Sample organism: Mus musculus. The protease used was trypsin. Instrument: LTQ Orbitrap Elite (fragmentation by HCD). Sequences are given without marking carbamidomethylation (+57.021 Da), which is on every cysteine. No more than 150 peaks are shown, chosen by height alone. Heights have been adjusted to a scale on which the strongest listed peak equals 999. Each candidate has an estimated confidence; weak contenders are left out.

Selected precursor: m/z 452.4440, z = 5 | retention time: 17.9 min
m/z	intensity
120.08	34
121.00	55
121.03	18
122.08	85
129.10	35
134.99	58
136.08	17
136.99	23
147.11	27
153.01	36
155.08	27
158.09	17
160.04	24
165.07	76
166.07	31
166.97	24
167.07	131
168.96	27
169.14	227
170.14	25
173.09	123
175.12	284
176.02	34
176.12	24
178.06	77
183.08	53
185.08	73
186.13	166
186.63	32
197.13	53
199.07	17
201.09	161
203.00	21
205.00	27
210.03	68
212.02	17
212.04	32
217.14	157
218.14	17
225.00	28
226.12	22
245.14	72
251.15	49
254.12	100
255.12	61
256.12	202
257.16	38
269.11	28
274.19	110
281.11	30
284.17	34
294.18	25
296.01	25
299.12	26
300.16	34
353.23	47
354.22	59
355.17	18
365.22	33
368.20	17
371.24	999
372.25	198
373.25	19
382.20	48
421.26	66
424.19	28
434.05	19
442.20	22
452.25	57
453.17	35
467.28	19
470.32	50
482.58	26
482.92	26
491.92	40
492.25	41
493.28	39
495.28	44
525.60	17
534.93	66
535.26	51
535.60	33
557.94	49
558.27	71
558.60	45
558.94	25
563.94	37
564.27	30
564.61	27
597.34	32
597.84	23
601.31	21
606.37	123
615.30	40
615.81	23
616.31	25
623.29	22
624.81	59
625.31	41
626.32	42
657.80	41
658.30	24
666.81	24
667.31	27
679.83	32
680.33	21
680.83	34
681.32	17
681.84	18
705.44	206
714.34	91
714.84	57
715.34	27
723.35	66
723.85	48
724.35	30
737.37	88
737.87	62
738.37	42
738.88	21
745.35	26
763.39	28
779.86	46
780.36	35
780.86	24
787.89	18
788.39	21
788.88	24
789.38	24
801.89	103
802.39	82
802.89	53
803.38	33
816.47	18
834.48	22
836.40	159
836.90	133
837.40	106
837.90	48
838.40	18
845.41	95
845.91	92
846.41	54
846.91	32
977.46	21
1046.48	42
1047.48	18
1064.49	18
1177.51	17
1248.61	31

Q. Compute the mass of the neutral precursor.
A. 2257.184 Da, the result of (m/z minus 1.00728) times 5.

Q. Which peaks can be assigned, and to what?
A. 175.12 y1; 274.19 y2; 371.24 y3; 186.13 y3++; 470.32 y4; 245.14 b2; 495.28 b4; 626.32 b5; 763.39 b6; 382.20 b6++; 1248.61 b10; 624.81 b10++; 737.37 b12++; 491.92 b12+++; 801.89 b13++; 534.93 b13+++; 845.41 b14++; 563.94 b14+++; 158.09 y1-NH3; 257.16 y2-NH3; 353.23 y3-H2O; 354.22 y3-NH3; 836.40 b14-H2O++; 217.14 a2; 169.14 internal-VP-CO; 197.13 internal-VP; 226.12 internal-PQ; 251.15 internal-LH; 269.11 internal-HM; 355.17 internal-PQE; 442.20 internal-PQES; 170.14 internal-VP-CO isotope; 176.12 y1 isotope; 186.63 y3++ isotope; 218.14 a2 isotope; 372.25 y3 isotope; 373.25 y3 2nd isotope; 492.25 b12+++ isotope; 535.26 b13+++ isotope; 535.60 b13+++ 2nd isotope; 625.31 b10++ isotope; 737.87 b12++ isotope; 738.37 b12++ 2nd isotope; 738.88 b12++ 3rd isotope; 802.39 b13++ isotope; 802.89 b13++ 2nd isotope; 803.38 b13++ 3rd isotope; 836.90 b14-H2O++ isotope; 837.40 b14-H2O++ 2nd isotope; 837.90 b14-H2O++ 3rd isotope; 845.91 b14++ isotope; 846.41 b14++ 2nd isotope; 846.91 b14++ 3rd isotope

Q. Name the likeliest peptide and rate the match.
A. LMLHMHVDRDPQESVVPVR [good]

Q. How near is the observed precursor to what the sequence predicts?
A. Calculation gives m/z 452.4365, hence an error of +16.6 ppm.

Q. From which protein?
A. Inositol 1,4,5-trisphosphate-gated calcium channel ITPR2 (Itpr2, Q9Z329), residues 781 to 799.

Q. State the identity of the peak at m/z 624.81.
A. You are looking at b10++ at m/z 624.81, which corresponds to the first 10 residues (LMLHMHVDRD), charge 2+.